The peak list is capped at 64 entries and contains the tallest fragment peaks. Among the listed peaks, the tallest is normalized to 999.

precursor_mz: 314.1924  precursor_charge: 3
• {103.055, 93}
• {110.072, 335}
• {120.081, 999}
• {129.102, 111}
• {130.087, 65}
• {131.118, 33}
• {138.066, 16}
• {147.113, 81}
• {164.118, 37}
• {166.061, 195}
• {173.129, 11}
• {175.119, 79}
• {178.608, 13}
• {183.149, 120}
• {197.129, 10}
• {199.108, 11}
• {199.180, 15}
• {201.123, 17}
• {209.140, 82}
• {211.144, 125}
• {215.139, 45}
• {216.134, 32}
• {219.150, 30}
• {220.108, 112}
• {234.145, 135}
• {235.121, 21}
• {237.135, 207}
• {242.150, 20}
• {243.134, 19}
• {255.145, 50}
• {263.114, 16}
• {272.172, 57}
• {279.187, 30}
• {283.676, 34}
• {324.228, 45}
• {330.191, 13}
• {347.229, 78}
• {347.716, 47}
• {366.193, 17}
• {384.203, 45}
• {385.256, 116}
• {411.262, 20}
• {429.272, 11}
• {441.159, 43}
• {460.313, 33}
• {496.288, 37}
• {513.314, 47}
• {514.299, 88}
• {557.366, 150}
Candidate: FVHPLLSK, 99%
Precursor error: +1.3 ppm | Share of listed intensity explained: 70% | Backbone bonds with an ion: 6 of 7 | Neutral mass: 939.555 Da | Cleavage: one end was not made by the enzyme
Fragment assignments:
110.072: imm H
120.081: imm F
129.102: y1-H2O
130.087: y1-NH3
147.113: y1
173.129: internal-LS-CO
183.149: internal-PL-CO
201.123: internal-LS
209.140: internal-VH-CO
211.144: internal-PL
216.134: y2-H2O
219.150: a2
234.145: y2
235.121: internal-HP
237.135: internal-VH
279.187: y5(2+)
324.228: internal-PLL
347.229: y3
347.716: y6(2+)
366.193: b3-H2O
384.203: b3
411.262: internal-PLLS
460.313: y4
557.366: y5

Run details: The proteins were cleaved with trypsin. Spectra were recorded on Q Exactive HF using HCD fragmentation.